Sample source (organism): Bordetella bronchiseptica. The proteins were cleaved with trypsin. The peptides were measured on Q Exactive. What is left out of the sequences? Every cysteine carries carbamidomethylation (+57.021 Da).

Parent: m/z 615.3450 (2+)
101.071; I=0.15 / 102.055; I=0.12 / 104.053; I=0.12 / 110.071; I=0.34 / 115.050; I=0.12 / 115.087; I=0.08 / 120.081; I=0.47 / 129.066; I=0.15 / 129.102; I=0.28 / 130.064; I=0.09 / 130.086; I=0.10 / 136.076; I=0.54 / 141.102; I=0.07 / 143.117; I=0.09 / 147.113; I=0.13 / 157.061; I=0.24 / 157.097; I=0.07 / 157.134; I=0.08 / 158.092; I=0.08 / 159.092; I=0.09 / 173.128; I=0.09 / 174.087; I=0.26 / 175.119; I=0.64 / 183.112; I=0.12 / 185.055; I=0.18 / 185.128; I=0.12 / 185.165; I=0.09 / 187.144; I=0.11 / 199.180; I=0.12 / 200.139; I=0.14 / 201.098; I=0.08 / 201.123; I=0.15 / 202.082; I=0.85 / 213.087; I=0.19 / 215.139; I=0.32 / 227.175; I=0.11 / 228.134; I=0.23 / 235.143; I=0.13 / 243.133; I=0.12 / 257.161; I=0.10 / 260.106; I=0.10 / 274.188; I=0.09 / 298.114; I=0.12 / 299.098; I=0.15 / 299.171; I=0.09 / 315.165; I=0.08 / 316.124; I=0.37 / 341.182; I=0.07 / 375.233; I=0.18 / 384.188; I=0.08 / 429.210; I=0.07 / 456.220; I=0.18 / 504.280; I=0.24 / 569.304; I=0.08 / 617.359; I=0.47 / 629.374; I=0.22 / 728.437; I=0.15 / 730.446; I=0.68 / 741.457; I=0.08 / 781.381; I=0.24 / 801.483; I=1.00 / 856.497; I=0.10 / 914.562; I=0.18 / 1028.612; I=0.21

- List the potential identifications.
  {"NSNLALIETVR": 0.99}

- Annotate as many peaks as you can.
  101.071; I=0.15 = unassigned / 102.055; I=0.12 = imm(E) / 104.053; I=0.12 = unassigned / 110.071; I=0.34 = unassigned / 115.050; I=0.12 = unassigned / 115.087; I=0.08 = unassigned / 120.081; I=0.47 = unassigned / 129.066; I=0.15 = unassigned / 129.102; I=0.28 = unassigned / 130.064; I=0.09 = unassigned / 130.086; I=0.10 = unassigned / 136.076; I=0.54 = unassigned / 141.102; I=0.07 = unassigned / 143.117; I=0.09 = unassigned / 147.113; I=0.13 = unassigned / 157.061; I=0.24 = unassigned / 157.097; I=0.07 = unassigned / 157.134; I=0.08 = LA-CO internal / 158.092; I=0.08 = y1-NH3 / 159.092; I=0.09 = unassigned / 173.128; I=0.09 = TV-CO internal / 174.087; I=0.26 = a2 / 175.119; I=0.64 = y1 / 183.112; I=0.12 = TV-H2O internal / 185.055; I=0.18 = b2-NH3 / 185.128; I=0.12 = LA internal / 185.165; I=0.09 = unassigned / 187.144; I=0.11 = unassigned / 199.180; I=0.12 = LI-CO internal / 200.139; I=0.14 = NL-CO internal / 201.098; I=0.08 = unassigned / 201.123; I=0.15 = TV internal / 202.082; I=0.85 = b2 / 213.087; I=0.19 = unassigned / 215.139; I=0.32 = IE-CO internal / 227.175; I=0.11 = LI internal / 228.134; I=0.23 = NL internal / 235.143; I=0.13 = unassigned / 243.133; I=0.12 = IE internal / 257.161; I=0.10 = y2-NH3 / 260.106; I=0.10 = unassigned / 274.188; I=0.09 = y2 / 298.114; I=0.12 = b3-H2O / 299.098; I=0.15 = b3-NH3 / 299.171; I=0.09 = NLA internal / 315.165; I=0.08 = SNL internal / 316.124; I=0.37 = b3 / 341.182; I=0.07 = unassigned / 375.233; I=0.18 = y3 / 384.188; I=0.08 = unassigned / 429.210; I=0.07 = b4 / 456.220; I=0.18 = unassigned / 504.280; I=0.24 = y4 / 569.304; I=0.08 = unassigned / 617.359; I=0.47 = y5 / 629.374; I=0.22 = unassigned / 728.437; I=0.15 = unassigned / 730.446; I=0.68 = y6 / 741.457; I=0.08 = unassigned / 781.381; I=0.24 = unassigned / 801.483; I=1.00 = y7 / 856.497; I=0.10 = unassigned / 914.562; I=0.18 = y8 / 1028.612; I=0.21 = y9